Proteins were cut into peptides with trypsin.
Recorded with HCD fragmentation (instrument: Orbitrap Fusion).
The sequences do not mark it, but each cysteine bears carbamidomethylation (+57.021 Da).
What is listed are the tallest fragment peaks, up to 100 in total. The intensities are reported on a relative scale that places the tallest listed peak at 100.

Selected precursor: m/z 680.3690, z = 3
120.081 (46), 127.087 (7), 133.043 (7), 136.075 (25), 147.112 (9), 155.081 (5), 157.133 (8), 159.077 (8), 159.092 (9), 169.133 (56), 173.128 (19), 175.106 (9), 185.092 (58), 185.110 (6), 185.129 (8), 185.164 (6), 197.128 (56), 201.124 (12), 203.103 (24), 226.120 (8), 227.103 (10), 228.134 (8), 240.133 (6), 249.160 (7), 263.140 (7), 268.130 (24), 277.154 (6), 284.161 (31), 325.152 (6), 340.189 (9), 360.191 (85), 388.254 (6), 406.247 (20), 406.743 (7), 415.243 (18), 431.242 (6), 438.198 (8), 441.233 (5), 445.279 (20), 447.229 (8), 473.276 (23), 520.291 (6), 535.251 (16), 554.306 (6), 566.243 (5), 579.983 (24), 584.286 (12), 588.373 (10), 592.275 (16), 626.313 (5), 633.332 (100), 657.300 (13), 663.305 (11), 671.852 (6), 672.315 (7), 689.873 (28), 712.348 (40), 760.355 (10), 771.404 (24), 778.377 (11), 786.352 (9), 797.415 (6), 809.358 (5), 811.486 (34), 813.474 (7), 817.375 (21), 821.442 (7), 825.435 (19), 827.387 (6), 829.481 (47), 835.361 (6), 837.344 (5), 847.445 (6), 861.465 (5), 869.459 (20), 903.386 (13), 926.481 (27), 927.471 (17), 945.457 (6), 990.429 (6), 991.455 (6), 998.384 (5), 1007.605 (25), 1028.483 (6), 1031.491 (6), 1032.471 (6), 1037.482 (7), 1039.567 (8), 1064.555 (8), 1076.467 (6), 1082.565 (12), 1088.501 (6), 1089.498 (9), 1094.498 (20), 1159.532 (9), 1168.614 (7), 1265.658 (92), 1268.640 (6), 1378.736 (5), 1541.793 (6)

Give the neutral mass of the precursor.
2038.085 Da; that is (m/z − 1.00728) times 3.

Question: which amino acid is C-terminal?
It is arginine (R).

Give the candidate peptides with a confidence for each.
TTVPVYLPEITIGAHQGSR (confidence 0.99)

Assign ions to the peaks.
- 136.075: Y immonium
- 175.106: a2
- 185.092: b2-H2O
- 203.103: b2
- 284.161: b3-H2O
- 340.189: int(LPE)
- 360.191: int(PVY)
- 441.233: int(PEIT)
- 447.229: y4
- 473.276: int(PVYL)
- 520.291: y10(2+)
- 579.983: y16(3+)
- 584.286: y5
- 633.332: y12(2+)
- 689.873: y13(2+)
- 712.348: y7
- 771.404: y14(2+)
- 825.435: y8
- 869.459: y16(2+)
- 926.481: y9
- 1039.567: y10
- 1168.614: y11
- 1265.658: y12
- 1378.736: y13
- 1541.793: y14